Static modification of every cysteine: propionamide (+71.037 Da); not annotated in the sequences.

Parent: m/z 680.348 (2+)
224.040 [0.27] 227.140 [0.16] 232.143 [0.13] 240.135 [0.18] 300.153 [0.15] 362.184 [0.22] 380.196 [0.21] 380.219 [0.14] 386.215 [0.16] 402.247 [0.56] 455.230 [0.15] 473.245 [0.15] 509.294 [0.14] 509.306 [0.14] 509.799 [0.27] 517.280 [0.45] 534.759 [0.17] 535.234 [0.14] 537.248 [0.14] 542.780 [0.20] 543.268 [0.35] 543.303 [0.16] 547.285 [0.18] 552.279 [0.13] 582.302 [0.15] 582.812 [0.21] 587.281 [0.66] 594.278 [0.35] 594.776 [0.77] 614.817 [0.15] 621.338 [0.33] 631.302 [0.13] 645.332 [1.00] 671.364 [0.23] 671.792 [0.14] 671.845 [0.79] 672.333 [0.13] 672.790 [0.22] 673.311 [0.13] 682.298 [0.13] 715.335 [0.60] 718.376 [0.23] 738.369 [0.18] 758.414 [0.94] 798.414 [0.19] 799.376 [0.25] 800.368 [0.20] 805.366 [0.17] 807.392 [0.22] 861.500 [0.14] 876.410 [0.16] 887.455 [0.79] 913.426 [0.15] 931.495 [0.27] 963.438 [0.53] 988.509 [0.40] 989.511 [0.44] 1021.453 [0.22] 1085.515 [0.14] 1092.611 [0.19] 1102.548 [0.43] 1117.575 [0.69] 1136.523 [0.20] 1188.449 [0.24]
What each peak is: 402.247 [y3+ +VQR]; 517.280 [y4+ +D]; 645.332 [y5+ +Q]; 758.414 [y6+ +L]; 887.455 [y7+ +E]; 988.509 [y8+ +T]; 1102.548 [y9+ +N]; 1085.515 [y9-NH3+]; 542.780 [y9-H2O++]; 543.268 [y9-NH3++]; 240.135 [b3-H2O+]; 455.230 [b5-H2O+]; 671.845 [precursor-NH3++]; 989.511 [y8+ isotope]
Candidate: GSINTELQDVQR
Match confidence: 0.99
Modified residues: none
Calculated monoisotopic mass: 1358.6790 Da
Cleavages seen: 7 of 11
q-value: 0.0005
Protein: Vesicle-trafficking protein SEC22b (SEC22B, O75396)
Location: 136-147

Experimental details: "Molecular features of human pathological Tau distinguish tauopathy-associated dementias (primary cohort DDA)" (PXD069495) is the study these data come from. The sample material stems from Homo sapiens. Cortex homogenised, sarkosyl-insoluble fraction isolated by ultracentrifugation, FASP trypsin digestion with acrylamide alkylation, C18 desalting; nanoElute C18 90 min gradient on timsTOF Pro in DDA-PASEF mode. The sample: material: cerebral cortex; clinical group: Alzheimer disease; extract: sarkosyl-insoluble fraction. The proteins had been digested by trypsin. Spectra were acquired on timsTOF Pro.